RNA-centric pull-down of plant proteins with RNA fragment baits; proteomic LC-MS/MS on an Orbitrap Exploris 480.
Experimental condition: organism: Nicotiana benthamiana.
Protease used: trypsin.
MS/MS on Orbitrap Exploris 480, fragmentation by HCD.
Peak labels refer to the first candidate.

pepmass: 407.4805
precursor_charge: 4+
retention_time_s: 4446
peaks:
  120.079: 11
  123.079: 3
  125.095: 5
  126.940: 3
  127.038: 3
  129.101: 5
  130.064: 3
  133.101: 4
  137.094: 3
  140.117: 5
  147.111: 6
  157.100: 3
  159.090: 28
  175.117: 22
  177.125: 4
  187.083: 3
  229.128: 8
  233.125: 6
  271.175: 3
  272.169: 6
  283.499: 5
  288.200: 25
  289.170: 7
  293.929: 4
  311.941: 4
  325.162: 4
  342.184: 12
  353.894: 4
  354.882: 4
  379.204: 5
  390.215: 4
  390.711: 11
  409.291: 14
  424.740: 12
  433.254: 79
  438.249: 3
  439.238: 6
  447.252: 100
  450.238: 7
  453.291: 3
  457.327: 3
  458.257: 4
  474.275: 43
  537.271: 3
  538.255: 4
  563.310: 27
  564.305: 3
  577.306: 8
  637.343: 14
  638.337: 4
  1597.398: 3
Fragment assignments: {"y1 +R": 175.117, "y2 +I": 288.200, "y3 +W": 474.275, "y4 +Y": 637.343, "b5 2+": 342.184, "b6 2+ +P": 390.711, "b7 2+ +I": 447.252, "b9 2+ +PY": 577.306, "y2-NH3": 271.175, "y3-NH3 2+": 229.128, "b7-H2O 2+": 438.249, "immonium W": 159.090}
Best match: QRQNRPIPYWIR, 0.99
Modified residues: none
Elemental formula: C74H115N25O17
Theoretical neutral mass: 1625.8903 Da
Precursor error: +1.6 ppm
Matched intensity: 49%
Stretches of unproven order: Q1-R5